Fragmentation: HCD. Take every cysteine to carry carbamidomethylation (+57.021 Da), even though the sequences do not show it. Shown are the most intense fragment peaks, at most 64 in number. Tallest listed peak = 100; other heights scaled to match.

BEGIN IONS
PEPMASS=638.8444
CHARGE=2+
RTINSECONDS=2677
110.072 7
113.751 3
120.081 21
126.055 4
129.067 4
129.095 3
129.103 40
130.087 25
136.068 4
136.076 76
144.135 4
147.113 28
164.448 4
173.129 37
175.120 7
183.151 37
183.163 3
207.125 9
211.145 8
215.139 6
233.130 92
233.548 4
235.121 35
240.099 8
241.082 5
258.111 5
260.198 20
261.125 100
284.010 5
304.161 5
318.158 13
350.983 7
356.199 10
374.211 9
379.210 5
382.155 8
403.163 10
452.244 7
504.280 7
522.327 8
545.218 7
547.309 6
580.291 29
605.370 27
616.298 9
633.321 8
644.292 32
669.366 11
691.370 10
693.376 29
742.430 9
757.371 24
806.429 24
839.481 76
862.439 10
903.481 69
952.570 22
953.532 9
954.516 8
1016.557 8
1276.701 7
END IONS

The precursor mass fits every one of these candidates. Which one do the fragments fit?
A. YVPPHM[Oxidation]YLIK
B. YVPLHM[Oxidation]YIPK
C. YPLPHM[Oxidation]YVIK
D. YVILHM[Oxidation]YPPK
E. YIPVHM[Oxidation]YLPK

C: YPLPHM[Oxidation]YVIK.

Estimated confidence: 99%
Annotation: imm. H (110.072) | y1-H2O (129.103) | y1-NH3 (130.087) | imm. Y (136.076) | y1 (147.113) | int PL-CO (183.151) | int PH-CO (207.125) | int PL (211.145) | a2 (233.130) | int PH (235.121) | y2 (260.198) | b2 (261.125) | b3-H2O (356.199) | b3 (374.211) | int PHM[Oxidation] (382.155) | y7 2+ (452.244) | y4 (522.327) | int PHM[Oxidation]Y (545.218) | y5-CH4SO (605.370) | int PHM[Oxidation]YV (644.292) | y5 (669.366) | y6-CH4SO (742.430) | int PHM[Oxidation]YVI (757.371) | y6 (806.429) | y7-CH4SO (839.481) | y7 (903.481) | y8-CH4SO (952.570) | y8 (1016.557)